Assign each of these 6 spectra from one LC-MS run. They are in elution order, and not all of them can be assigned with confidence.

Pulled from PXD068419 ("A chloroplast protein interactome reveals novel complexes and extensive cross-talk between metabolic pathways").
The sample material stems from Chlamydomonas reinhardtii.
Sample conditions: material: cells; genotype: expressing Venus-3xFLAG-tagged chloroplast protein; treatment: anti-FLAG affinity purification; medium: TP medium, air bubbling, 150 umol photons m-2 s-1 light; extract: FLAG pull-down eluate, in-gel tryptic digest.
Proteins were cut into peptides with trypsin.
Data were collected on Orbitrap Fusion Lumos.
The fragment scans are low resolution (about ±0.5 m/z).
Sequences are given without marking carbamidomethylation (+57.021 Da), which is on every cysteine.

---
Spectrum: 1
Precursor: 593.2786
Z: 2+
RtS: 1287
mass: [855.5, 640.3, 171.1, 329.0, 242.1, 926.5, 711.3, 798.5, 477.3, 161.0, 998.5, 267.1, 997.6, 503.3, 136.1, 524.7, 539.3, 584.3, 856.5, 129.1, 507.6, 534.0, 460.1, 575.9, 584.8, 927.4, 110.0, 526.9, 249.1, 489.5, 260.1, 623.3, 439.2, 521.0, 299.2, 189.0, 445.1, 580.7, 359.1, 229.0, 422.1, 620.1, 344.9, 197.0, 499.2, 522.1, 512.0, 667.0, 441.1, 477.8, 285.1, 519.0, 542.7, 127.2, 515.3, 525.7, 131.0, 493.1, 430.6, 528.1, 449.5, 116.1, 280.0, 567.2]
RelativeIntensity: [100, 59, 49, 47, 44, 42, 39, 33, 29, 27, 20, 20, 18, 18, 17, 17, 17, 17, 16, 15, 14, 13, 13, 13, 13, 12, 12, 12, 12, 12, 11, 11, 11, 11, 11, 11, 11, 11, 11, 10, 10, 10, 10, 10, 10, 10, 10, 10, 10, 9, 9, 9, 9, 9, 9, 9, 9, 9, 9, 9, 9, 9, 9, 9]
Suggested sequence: TSAAGSAYGGSTR
Estimated confidence: 99%
Identified fragments:
immonium Y	136.1
b2-H2O	171.1
b3-H2O	242.1
b3	260.1
y5	477.3
prec-H2O++	584.3
y6-NH3	623.3
y6	640.3
y7	711.3
y8	798.5
y9	855.5
y9 isotope	856.5
y10	926.5
y10 isotope	927.4
y11	997.6

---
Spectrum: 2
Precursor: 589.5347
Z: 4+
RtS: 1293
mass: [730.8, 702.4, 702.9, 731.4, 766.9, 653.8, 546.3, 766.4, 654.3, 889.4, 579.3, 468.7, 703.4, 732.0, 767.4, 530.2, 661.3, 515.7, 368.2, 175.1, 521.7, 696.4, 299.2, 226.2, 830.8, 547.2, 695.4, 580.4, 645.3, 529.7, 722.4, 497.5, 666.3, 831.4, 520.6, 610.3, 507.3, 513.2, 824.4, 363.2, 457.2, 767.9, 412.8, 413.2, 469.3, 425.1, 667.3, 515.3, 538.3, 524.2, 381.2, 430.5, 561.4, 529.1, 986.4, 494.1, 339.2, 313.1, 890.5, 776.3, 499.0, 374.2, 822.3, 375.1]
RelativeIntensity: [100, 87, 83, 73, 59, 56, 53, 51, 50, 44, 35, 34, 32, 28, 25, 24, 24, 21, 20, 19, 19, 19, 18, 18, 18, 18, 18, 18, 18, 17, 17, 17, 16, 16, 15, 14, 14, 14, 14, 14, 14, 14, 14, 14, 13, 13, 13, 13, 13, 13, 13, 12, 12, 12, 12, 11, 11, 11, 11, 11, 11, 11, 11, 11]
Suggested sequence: PKAAPTEEAGPSGRTEDDTAQAR
Estimated confidence: 99%
Identified fragments:
y1	175.1
b2	226.2
b4	368.2
y3	374.2
b8++	412.8
y13+++	468.7
y5	546.3
y5 isotope	547.2
y11++	610.3
y12++	653.8
y6	661.3
b7	695.4
y13++	702.4
y14++	730.8
y15++	766.4
y7	776.3
b8	824.4
y16++	830.8

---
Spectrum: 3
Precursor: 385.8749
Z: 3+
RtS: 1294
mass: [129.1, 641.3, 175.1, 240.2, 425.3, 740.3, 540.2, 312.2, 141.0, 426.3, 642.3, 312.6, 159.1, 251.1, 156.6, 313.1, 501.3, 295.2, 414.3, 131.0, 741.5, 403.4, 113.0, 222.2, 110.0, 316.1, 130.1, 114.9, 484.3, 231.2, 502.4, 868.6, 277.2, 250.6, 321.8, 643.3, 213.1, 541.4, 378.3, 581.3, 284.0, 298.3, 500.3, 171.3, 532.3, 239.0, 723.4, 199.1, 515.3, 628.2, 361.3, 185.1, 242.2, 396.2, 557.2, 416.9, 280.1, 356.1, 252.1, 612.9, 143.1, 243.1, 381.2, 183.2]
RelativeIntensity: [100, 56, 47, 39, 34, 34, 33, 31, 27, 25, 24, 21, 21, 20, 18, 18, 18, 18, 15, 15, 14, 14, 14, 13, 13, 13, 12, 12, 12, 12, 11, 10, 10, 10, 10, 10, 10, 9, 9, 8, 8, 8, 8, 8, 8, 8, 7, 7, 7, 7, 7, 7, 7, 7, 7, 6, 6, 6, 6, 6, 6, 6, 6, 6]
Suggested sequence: TGEKVTDLHR
Estimated confidence: 99%
Identified fragments:
immonium H	110.0
a2	131.0
b2-H2O	141.0
y2++	156.6
b2	159.1
y1	175.1
y3++	213.1
y2	312.2
y3	425.3
b5	515.3
y4	540.2
y4 isotope	541.4
y5	641.3
y5 isotope	642.3
y6-NH3	723.4
y6	740.3
y6 isotope	741.5
y7	868.6

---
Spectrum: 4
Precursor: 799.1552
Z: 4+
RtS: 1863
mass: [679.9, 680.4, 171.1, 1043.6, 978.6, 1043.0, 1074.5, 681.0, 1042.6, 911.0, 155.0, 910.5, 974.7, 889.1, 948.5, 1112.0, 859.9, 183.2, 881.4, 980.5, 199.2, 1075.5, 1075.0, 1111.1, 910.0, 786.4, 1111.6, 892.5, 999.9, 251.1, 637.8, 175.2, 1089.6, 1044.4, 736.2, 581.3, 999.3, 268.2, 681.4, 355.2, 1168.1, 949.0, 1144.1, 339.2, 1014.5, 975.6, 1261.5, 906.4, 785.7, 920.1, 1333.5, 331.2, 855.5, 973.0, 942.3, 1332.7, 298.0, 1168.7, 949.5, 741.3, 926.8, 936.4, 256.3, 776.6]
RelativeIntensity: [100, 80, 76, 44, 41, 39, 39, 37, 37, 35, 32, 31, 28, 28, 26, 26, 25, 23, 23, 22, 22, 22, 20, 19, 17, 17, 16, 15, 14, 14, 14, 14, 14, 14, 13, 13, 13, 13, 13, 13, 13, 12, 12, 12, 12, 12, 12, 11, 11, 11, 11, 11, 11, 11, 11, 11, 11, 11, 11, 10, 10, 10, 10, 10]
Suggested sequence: VVGPISGADLHGMLEM(ox)PDLRDGSNVIVTER
Estimated confidence: 85%
Identified fragments:
a2	171.1
y1	175.2
b2	199.2
b3	256.3
y12++	679.9
y15++ or b25+++	859.9
y24+++	881.4
y25+++	910.5
y9	974.7
y9 isotope	975.6
y17++ or y27+++	980.5
y19++	1074.5
y10	1089.6

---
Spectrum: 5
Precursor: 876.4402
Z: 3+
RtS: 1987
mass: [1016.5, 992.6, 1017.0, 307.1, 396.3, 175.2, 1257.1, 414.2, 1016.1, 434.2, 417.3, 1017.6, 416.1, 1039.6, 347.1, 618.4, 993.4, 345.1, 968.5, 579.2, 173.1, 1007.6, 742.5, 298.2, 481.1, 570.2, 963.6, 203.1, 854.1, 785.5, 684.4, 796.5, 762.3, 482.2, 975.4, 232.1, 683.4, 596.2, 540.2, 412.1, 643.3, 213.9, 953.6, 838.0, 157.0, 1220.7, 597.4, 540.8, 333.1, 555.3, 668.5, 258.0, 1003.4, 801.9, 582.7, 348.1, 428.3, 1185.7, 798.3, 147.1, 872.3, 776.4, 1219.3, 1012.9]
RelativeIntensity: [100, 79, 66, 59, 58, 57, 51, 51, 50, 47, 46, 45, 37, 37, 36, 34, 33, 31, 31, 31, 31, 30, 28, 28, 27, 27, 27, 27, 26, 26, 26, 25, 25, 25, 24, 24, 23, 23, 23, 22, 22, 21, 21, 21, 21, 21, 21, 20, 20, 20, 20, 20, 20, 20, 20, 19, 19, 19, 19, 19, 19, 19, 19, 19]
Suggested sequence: no reliable match

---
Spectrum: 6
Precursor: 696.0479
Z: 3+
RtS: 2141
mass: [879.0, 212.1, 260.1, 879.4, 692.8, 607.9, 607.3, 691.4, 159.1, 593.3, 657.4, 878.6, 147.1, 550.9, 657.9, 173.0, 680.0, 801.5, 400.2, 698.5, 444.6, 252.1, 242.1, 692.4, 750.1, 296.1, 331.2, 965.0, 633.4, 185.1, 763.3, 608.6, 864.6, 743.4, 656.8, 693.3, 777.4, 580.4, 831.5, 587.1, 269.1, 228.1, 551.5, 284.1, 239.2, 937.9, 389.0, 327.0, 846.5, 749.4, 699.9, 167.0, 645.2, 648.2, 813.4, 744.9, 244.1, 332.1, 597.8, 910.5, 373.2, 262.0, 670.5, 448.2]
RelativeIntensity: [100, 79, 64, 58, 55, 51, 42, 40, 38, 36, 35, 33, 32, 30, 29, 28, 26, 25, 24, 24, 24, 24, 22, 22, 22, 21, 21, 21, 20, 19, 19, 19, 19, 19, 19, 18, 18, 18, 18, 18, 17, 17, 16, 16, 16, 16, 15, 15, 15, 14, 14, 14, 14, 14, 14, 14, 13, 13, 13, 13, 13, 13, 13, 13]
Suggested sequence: GTATPGNEAEFRQALVALLK
Estimated confidence: 99%
Identified fragments:
y1	147.1
b2	159.1
b3-H2O	212.1
y2	260.1
b4	331.2
y3	373.2
b12-H2O++	607.3
y12++	680.0
y14++	801.5
y16++	878.6